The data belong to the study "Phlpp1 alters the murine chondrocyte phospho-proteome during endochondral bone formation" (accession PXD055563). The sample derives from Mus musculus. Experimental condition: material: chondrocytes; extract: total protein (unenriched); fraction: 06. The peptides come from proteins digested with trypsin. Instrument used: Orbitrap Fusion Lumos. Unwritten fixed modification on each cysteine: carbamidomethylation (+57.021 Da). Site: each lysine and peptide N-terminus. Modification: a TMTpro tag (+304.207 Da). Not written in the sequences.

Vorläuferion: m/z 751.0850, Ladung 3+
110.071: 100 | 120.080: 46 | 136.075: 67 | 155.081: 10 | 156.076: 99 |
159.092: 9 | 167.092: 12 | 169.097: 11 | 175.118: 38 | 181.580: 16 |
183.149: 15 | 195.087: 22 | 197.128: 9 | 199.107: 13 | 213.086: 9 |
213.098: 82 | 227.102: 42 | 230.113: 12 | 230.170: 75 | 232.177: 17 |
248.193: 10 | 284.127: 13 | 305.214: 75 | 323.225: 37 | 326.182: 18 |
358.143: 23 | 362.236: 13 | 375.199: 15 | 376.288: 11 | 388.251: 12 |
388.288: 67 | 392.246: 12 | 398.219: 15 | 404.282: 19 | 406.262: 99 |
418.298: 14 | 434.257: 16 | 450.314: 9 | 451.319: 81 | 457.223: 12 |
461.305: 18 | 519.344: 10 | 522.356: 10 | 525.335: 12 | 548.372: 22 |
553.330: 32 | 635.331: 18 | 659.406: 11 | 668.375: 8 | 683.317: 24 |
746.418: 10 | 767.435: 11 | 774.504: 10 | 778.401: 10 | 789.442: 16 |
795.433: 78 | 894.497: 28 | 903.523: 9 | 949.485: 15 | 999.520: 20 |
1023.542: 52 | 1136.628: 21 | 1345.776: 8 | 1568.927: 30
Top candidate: TFNQVEIKPEMIGH (0.99)
Chemical formula: C89[13C]14H165N21[15N]4O28S | Error: +0.2 ppm | Matched intensity: 54% | Cleavages seen: 11 of 13 | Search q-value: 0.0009 | Species: Mus musculus | Observed mass: 2250.233 Da | Specificity: one end was not made by the enzyme | Stretches of unproven order: N3-Q4, P9-E10
Marked peaks:
110.071: 100 = imm H | 120.080: 46 = imm F | 136.075: 67 = ? | 155.081: 10 = ? | 156.076: 99 = y1 |
159.092: 9 = ? | 167.092: 12 = ? | 169.097: 11 = ? | 175.118: 38 = ? | 181.580: 16 = ? |
183.149: 15 = ? | 195.087: 22 = y2-H2O | 197.128: 9 = ? | 199.107: 13 = int(PE-CO) | 213.086: 9 = ? |
213.098: 82 = y2 | 227.102: 42 = int(PE) | 230.113: 12 = ? | 230.170: 75 = ? | 232.177: 17 = ? |
248.193: 10 = ? | 284.127: 13 = ? | 305.214: 75 = cleaved tag | 323.225: 37 = ? | 326.182: 18 = y3 |
358.143: 23 = int(PEM) | 362.236: 13 = ? | 375.199: 15 = ? | 376.288: 11 = ? | 388.251: 12 = ? |
388.288: 67 = ? | 392.246: 12 = ? | 398.219: 15 = ? | 404.282: 19 = ? | 406.262: 99 = b1 |
418.298: 14 = ? | 434.257: 16 = ? | 450.314: 9 = ? | 451.319: 81 = ? | 457.223: 12 = y4 |
461.305: 18 = ? | 519.344: 10 = ? | 522.356: 10 = ? | 525.335: 12 = a2 | 548.372: 22 = ? |
553.330: 32 = b2 | 635.331: 18 = ? | 659.406: 11 = int(KPE) | 668.375: 8 = ? | 683.317: 24 = y6 |
746.418: 10 = ? | 767.435: 11 = a4 | 774.504: 10 = int(VEIK) | 778.401: 10 = b4-NH3 | 789.442: 16 = ? |
795.433: 78 = b4 | 894.497: 28 = b5 | 903.523: 9 = ? | 949.485: 15 = ? | 999.520: 20 = ? |
1023.542: 52 = b6 | 1136.628: 21 = b7 | 1345.776: 8 = ? | 1568.927: 30 = b8